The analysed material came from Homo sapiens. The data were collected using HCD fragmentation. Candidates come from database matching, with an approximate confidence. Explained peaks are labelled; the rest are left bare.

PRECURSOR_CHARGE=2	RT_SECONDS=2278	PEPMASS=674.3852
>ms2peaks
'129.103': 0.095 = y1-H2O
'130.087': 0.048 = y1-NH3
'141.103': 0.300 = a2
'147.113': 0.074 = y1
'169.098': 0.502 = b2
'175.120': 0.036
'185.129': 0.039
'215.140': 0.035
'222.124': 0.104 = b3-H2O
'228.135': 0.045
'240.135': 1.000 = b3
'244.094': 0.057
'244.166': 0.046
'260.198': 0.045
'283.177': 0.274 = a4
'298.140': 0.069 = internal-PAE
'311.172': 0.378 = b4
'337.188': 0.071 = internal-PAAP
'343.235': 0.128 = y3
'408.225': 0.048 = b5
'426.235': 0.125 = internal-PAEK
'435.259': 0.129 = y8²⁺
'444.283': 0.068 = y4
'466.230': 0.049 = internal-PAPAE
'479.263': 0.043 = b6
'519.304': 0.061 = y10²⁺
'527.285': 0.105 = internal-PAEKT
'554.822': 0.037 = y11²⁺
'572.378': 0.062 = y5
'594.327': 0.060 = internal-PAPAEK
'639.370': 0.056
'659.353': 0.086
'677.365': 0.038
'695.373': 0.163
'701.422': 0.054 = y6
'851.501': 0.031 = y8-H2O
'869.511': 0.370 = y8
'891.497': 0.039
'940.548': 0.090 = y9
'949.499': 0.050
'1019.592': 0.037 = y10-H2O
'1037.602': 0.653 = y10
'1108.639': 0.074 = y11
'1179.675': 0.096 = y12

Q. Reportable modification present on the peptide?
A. No modification to report.

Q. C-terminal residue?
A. Lysine [K].

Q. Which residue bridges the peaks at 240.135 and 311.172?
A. Spacing 71.037 -> alanine (A), residue mass 71.037.

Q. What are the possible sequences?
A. APAAPAPAEKTPVK - near certain

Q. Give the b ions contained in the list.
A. b2, b3, b4, b5 and b6.